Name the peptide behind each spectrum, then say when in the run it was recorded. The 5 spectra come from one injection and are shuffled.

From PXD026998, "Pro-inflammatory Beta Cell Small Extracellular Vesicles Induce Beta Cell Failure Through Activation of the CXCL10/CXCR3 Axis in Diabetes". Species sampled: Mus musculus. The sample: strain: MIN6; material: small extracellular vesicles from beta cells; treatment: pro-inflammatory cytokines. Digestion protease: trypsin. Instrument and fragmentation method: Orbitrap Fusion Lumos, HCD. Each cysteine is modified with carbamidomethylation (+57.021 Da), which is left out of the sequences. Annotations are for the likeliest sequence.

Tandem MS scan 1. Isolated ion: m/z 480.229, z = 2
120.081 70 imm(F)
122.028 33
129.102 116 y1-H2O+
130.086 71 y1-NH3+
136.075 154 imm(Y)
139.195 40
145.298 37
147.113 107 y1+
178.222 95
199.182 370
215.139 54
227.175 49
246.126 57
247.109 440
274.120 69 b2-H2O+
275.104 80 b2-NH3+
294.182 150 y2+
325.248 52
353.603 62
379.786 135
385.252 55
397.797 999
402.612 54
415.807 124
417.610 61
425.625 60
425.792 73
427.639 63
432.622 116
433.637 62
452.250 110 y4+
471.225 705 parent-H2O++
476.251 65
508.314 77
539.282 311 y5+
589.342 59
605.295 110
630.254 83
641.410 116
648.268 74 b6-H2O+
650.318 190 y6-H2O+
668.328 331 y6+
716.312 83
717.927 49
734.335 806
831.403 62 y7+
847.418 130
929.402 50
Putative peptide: QYESGTFK
Estimated probability: 99%
Next best: none
Recorded at 27.2 min

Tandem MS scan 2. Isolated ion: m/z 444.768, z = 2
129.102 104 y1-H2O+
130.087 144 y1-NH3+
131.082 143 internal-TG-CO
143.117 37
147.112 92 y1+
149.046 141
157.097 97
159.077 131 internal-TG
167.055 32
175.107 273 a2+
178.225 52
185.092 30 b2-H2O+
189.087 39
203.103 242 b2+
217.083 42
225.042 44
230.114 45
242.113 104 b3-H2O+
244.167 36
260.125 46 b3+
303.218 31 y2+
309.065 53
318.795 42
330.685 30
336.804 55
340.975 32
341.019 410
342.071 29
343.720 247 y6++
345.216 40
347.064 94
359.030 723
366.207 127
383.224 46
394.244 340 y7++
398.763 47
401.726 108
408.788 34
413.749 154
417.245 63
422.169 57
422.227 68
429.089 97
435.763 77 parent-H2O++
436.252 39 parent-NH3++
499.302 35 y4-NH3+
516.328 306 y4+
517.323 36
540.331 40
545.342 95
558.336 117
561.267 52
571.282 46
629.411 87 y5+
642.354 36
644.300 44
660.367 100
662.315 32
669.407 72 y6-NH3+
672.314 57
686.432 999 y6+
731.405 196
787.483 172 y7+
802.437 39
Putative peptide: TTGINVRK
Estimated probability: 99%
Next best: none
Recorded at 21.0 min

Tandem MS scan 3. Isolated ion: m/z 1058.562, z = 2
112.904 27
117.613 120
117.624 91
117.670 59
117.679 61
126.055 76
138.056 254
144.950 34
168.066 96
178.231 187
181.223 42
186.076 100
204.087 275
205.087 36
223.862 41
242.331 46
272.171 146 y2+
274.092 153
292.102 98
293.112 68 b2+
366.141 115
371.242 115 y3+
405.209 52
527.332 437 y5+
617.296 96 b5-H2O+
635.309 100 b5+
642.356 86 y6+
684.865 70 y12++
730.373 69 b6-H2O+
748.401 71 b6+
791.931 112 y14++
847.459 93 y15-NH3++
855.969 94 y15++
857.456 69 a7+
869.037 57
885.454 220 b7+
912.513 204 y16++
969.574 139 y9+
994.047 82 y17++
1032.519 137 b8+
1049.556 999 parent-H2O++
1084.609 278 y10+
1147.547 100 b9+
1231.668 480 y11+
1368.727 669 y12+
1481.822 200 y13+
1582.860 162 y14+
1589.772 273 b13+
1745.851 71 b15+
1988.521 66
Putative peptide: EYLQTLHFDTLLDGVVPR
Estimated probability: 99%
Next best: none
Recorded at 90.4 min

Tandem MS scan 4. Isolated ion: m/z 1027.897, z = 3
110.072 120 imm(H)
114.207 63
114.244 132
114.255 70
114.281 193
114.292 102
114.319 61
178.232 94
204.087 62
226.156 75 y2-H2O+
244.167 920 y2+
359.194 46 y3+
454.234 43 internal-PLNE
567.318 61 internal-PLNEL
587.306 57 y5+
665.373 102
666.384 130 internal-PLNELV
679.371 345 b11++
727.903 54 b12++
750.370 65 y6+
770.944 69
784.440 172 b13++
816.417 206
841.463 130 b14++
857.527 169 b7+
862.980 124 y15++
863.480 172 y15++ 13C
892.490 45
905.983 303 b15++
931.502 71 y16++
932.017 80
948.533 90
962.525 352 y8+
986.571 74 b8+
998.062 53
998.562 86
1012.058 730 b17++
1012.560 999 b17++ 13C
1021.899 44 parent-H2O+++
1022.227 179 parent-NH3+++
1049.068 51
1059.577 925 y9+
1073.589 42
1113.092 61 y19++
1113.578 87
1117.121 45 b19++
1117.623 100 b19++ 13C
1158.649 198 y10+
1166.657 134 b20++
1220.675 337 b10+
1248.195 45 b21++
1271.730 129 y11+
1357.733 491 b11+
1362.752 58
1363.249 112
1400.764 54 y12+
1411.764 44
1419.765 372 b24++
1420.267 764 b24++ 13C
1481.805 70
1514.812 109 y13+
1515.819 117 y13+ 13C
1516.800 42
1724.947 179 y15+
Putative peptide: FRIVLLDESFHPLNELVPLVYVEDPK
Estimated probability: 99%
Next best: none
Recorded at 98.0 min

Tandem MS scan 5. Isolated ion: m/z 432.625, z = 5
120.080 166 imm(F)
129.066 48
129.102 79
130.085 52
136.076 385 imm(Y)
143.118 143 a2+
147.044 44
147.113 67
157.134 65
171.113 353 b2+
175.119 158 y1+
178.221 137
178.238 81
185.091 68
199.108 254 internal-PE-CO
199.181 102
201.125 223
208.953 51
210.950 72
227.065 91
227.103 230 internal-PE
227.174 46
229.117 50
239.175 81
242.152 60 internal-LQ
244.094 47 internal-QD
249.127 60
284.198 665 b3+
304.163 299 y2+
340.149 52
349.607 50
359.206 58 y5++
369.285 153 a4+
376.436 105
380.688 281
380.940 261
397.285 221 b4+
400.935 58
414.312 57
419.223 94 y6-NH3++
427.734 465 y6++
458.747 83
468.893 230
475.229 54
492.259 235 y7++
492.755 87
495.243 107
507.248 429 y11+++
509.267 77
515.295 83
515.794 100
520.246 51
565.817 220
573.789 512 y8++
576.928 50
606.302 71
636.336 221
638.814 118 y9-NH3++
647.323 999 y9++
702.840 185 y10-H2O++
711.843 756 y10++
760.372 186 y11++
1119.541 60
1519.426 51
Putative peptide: VALLQDPEFYEHRKEER
Estimated probability: 99%
Next best: none
Recorded at 53.4 min